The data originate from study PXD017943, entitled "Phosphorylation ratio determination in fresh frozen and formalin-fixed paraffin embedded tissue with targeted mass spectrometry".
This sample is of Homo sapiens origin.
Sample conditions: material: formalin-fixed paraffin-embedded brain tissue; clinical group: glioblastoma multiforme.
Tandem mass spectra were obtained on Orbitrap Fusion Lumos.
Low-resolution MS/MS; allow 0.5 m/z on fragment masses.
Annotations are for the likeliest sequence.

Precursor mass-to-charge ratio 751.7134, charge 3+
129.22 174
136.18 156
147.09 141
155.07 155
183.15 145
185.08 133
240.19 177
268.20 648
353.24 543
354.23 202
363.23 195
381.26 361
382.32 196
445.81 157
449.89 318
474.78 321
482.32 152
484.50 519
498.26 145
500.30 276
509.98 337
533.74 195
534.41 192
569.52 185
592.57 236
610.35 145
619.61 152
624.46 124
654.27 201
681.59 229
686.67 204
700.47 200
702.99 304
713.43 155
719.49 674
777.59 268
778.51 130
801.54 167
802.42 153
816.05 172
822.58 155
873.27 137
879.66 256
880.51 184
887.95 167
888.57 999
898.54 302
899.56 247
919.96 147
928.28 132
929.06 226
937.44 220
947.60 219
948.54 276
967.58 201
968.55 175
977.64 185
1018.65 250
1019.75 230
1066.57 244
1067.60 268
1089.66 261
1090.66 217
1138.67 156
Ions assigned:
147.09 → y(1)
363.23 → y(3)
500.30 → y(4)
700.47 → y(6)
801.54 → y(7)
898.54 → y(8)
449.89 → y(8)(2+)
888.57 → y(17)(2+)
268.20 → b(3)
381.26 → b(4)
947.60 → b(10)
1018.65 → b(11)
509.98 → b(11)(2+)
1089.66 → b(12)
482.32 → y(4)-H2O
967.58 → y(9)-H3PO4
484.50 → y(9)-H3PO4(2+)
1066.57 → y(10)-H3PO4
569.52 → y(11)-H3PO4(2+)
879.66 → y(17)-H2O(2+)
183.15 → a(2)
240.19 → a(3)
777.59 → b(16)(2+) or b(8)
719.49 → prec-H3PO4(3+)
1090.66 → b(12) M+1
Peptide candidates:
* LPGIPQGNLGAAVS[Phospho]PTSIHTDK	0.98
Modifications: phosphorylation on S14 | Elemental formula: C95H158N27O34P | Theoretical neutral mass: 2252.1202 Da | Error: -0.8 ppm | Matched intensity: 50% | Cleavages seen: 12 of 21 | Protein: Transcription factor SOX-5 (SOX5, P35711) | Residues: 357-378 | Taxon: Homo sapiens | Measured neutral mass: 2252.118 Da | Residues whose order the peaks leave open: L1-G3, Q6-G10, V13-S14, S17-I18, T20-D21